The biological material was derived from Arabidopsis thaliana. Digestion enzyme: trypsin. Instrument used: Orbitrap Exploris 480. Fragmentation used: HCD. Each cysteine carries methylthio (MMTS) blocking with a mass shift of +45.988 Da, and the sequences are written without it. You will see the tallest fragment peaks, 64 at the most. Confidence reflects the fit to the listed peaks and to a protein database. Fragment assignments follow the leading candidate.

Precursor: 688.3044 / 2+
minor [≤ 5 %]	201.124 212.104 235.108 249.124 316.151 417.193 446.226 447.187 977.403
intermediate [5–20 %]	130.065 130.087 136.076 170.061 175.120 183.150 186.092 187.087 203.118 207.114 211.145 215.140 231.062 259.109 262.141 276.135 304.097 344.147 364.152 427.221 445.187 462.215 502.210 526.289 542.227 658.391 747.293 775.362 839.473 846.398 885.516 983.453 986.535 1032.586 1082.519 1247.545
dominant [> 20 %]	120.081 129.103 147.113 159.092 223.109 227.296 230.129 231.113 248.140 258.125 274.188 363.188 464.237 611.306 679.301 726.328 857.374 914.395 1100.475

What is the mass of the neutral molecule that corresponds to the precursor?
1374.594 Da [(m/z − 1.00728) × 2].

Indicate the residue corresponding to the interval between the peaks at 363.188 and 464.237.
With a residue mass of 101.048, threonine (T) matches the gap of 101.049.

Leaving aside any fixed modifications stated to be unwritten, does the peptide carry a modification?
None.

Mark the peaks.
147.113 = y1; 262.141 = y2; 363.188 = y3; 464.237 = y4; 611.306 = y5; 726.328 = y6; 857.374 = y7; 914.395 = y8; 1100.475 = y9; 1247.545 = y10; 276.135 = b2; 462.215 = b3; 129.103 = y1-H2O; 130.087 = y1-NH3; 446.226 = y4-H2O; 542.227 = y9-NH3++; 258.125 = b2-H2O; 259.109 = b2-NH3; 445.187 = b3-NH3; 502.210 = b4-NH3; 747.293 = b6-H2O; 248.140 = a2; 679.301 = parent-H2O++; 231.113 = int. FT-H2O; 249.124 = int. FT; 304.097 = int. GMD; 364.152 = int. DFT; 120.081 = imm(F); 159.092 = imm(W)

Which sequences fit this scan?
- QFWGMDFTTDK (0.99)

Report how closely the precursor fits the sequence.
We calculate m/z 688.3030, so the error is +2.0 ppm.

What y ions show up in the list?
y1, y2, y3, y4, y5, y6, y7, y8, y9 and y10.

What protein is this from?
Small ribosomal subunit protein eS1z (RPS3AA, Q9CAV0), residues 99 to 109; number of other genes with the same peptide: 1.